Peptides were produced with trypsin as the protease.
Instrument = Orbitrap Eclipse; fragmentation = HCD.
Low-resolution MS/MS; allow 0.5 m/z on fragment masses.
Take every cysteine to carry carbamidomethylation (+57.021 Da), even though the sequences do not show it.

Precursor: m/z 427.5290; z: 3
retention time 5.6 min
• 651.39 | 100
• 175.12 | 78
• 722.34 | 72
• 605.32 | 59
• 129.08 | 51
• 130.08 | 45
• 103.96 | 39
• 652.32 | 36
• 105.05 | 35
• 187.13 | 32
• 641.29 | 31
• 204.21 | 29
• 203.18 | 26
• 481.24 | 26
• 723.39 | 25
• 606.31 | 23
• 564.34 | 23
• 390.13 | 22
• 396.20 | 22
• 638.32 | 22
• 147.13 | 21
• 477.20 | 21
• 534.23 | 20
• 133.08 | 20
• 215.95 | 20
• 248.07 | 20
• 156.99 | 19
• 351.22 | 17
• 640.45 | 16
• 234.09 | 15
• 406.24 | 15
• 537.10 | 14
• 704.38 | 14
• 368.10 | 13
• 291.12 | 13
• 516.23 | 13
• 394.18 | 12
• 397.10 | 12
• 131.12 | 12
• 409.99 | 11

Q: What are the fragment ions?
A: {"147.13": "y1", "234.09": "y2", "394.18": "y3", "481.24": "y4", "641.29": "y5", "640.45": "b5", "129.08": "a1 or y1-H2O"}

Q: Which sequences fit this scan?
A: RKPEECSCSK (99%)

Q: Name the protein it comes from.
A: Extracellular sulfatase Sulf-1 (SULF1, Q8IWU6), residues 670 to 679.

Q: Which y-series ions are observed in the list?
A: y1, y2, y3, y4 and y5.